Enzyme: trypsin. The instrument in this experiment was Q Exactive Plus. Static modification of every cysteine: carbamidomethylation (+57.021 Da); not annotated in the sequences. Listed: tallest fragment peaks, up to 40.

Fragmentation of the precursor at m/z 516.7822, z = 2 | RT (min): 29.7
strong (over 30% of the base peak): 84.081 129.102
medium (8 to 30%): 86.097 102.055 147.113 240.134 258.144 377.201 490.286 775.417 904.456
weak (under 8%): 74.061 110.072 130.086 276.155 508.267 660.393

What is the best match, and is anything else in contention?
#1 KEDAVLTEK, 0.99

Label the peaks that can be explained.
y1 at 147.113, y2 at 276.155, y3 at 377.201, y4 at 490.286, y6 at 660.393, y7 at 775.417, y8 at 904.456, b2 at 258.144, y1-H2O at 129.102, y1-NH3 at 130.086, b2-H2O at 240.134, parent-NH3²⁺ at 508.267, imm. T at 74.061, imm. K-NH3 at 84.081, imm. L/I at 86.097, imm. E at 102.055